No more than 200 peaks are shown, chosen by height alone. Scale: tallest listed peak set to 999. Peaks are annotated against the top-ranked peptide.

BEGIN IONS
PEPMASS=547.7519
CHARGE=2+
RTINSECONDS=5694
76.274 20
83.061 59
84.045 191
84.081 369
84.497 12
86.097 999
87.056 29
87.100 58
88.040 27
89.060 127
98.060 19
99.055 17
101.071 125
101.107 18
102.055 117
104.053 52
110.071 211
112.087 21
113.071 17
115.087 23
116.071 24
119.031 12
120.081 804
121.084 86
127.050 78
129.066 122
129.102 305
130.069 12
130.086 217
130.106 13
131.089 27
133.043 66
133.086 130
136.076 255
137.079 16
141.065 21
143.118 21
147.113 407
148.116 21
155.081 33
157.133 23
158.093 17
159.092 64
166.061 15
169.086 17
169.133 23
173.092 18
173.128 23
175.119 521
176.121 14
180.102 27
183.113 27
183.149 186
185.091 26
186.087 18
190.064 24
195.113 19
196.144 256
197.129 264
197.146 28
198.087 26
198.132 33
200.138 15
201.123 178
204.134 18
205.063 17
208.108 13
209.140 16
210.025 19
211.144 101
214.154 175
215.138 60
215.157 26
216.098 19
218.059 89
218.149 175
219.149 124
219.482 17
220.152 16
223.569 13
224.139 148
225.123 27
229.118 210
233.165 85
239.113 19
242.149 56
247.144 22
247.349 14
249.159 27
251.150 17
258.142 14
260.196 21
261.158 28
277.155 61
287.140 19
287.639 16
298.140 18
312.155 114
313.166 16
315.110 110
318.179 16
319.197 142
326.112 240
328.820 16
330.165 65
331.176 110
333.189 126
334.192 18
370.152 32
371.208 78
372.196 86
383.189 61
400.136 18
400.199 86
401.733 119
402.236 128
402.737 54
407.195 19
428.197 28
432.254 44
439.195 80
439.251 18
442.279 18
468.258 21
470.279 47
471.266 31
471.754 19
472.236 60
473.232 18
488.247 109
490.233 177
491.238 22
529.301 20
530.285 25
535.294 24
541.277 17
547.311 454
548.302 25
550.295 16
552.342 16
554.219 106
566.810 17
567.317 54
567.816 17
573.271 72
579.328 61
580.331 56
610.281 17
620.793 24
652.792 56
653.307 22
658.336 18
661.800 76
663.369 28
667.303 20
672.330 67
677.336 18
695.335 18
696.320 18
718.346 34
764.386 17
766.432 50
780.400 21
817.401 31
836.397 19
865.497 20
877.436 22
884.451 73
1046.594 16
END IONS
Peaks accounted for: 175.119 = y1; 326.112 = y2; 439.195 = y3; 554.219 = y4; 667.303 = y5; 780.400 = y6; 877.436 = y7; 218.059 = b2; 315.110 = b3; 428.197 = b4; 541.277 = b5; 158.093 = y1-17; 133.043 = a1; 190.064 = a2; 400.199 = a4; 439.251 = internal-PLID; 86.097 = imm L/I; 88.040 = imm D; 112.087 = imm R-17; 87.100 = imm L/I iso1; 176.121 = y1 iso1
Peptide: C(cam)GPLIDLC(triox)R
Reliability: 75%
Also possible: none of these [25%]
Precursor neutral mass: 1093.489 Da

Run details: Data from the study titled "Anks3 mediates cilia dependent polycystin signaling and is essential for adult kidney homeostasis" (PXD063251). The sample comes from Mus musculus. The sample: strain: Pkd1 flox/flox; Pax8rtTA; TetOCre; material: primary kidney cell culture; extract: anti-Anks3 immunoprecipitate, 75 kDa gel band. Digestion of the proteins employed trypsin. The instrument in this experiment was Q Exactive Plus.